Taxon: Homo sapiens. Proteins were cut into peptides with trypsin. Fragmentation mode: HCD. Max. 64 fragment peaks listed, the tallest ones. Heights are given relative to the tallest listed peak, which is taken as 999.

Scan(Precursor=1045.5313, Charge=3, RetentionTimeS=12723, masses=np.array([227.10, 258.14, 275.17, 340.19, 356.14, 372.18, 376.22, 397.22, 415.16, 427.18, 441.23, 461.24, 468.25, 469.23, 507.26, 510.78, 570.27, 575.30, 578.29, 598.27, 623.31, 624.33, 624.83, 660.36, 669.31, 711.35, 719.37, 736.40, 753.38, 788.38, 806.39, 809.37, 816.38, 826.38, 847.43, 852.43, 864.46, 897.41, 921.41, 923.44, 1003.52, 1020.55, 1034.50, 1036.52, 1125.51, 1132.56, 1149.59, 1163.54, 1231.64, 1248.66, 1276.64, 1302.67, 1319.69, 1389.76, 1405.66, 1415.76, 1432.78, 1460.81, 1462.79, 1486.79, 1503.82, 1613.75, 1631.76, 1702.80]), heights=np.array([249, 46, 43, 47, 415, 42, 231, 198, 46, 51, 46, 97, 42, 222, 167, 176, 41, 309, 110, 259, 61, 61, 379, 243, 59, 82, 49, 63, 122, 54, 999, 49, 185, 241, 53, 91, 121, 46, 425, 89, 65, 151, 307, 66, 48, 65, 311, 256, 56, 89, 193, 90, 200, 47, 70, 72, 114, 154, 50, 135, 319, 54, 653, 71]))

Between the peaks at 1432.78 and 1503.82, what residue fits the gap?
The gap is 71.04, which matches alanine (A), residue mass 71.04.

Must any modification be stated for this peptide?
Yes. Reportable: carbamylation on the N-terminus.

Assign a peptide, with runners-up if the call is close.
(carb)-KGPAPELQGVEVALAPEELELDPMAMTQK
Match probability: 0.99
Runners-up: none in contention

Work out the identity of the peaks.
275.17: y2, 376.22: y3, 507.26: y4, 578.29: y5, 806.39: y7, 921.41: y8, 1034.50: y9, 1163.54: y10, 1405.66: y12, 1631.76: y14, 816.38: y14++, 1702.80: y15, 397.22: b4, 623.31: b6, 736.40: b7, 864.46: b8, 461.24: b9++, 1020.55: b10, 510.78: b10++, 1149.59: b11, 575.30: b11++, 1248.66: b12, 624.83: b12++, 1319.69: b13, 660.36: b13++, 1432.78: b14, 1503.82: b15, 258.14: y2-NH3, 788.38: y7-H2O, 1613.75: y14-H2O, 719.37: b7-NH3, 847.43: b8-NH3, 1003.52: b10-NH3, 1132.56: b11-NH3, 1302.67: b13-NH3, 1486.79: b15-NH3, 227.10: int PE, 340.19: int PEL, 356.14: int PEE, 372.18: int EEL, 415.16: int DPMA, 427.18: int APEE, 468.25: int PELQ, 469.23: int PEEL, 598.27: int PEELE, 624.33: int PELQGV, 711.35: int PEELEL

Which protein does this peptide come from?
Splicing factor 3B subunit 2 (SF3B2, Q13435), residues 815 to 843.

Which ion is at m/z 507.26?
m/z 507.26 represents y4, namely the last 4 residues (MTQK), charge 1+.

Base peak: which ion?
m/z 806.39 represents y7, namely the last 7 residues (PMAMTQK), charge 1+.